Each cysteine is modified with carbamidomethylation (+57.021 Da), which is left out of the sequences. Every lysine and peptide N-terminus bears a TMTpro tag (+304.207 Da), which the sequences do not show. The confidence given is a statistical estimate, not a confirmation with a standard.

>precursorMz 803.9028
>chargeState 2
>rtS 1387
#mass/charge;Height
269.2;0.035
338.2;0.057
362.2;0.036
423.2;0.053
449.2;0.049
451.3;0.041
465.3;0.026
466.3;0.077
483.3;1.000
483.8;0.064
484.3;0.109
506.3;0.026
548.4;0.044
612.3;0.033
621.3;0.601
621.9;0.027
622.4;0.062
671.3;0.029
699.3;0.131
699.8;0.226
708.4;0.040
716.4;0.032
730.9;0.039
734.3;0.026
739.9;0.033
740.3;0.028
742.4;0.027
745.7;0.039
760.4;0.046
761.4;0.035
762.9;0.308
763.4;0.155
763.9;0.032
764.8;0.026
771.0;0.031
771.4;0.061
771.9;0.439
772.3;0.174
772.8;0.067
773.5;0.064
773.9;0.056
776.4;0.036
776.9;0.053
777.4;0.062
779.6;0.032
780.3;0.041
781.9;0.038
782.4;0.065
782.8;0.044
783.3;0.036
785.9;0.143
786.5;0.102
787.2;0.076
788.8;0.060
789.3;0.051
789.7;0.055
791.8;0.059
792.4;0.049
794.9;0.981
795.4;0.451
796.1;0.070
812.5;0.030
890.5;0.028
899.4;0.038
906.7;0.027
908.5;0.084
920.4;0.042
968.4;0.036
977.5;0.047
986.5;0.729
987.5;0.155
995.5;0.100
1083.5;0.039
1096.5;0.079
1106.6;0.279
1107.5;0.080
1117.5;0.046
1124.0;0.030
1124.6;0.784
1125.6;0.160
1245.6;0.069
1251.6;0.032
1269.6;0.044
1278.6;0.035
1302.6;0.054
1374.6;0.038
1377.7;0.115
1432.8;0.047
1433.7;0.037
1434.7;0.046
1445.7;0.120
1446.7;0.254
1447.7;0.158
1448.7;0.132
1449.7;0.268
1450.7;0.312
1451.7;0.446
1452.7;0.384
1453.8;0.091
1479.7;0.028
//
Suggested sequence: GGSDSSLSEPGPGR
Probability correct: 0.99
Mods: only the fixed ones; Molecular formula: C59[13C]7H108N18[15N]2O26; Calculated mass: 1605.7919 Da; Precursor error: -0.5 ppm; Intensity explained: 47%; Protein match: Nesprin-1 (SYNE1, Q8NF91); Position in protein: 8722-8735; Species: Homo sapiens; Observed mass: 1605.791 Da; Residues the ladder does not order: G2-S3, P10-G11, P12-G13
What each peak is:
362.2	b1
465.3	y5-H2O
466.3	y5-NH3
483.3	y5
506.3	b3
612.3	y6
621.3	b4
699.3	y7
708.4	b5
777.4	b6-H2O
794.9	precursor-H2O++
812.5	y8
890.5	b7-H2O
899.4	y9
908.5	b7
968.4	y10-H2O
977.5	b8-H2O
986.5	y10
987.5	y10 isotope
995.5	b8
1083.5	y11-H2O
1096.5	a9
1106.6	b9-H2O
1107.5	b9-H2O isotope
1124.6	b9
1125.6	b9 isotope
1245.6	y13
1278.6	b11
1432.8	b13
1433.7	b13 isotope

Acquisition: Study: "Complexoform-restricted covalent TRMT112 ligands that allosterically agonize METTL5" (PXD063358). The sample under study is from Homo sapiens. Experimental condition: strain: Ramos; material: cells; extract: streptavidin enrichment of probe-labelled proteins (protein-directed ABPP); method: TMT multiplex, MS3, Orbitrap; multiplexed conditions: DMSO or competitors FWG-1A, FWG-1B, FWG-2A, FWG-2B (50 µM, 3 h) followed by alkyne probes FWG-3A, FWG-3B, FWG-4A, FWG-4B (10 µM, 1 h); fraction: 03. Digestion: trypsin. Fragmentation by CID. Fragments were measured at unit resolution, so match them within 0.5 m/z.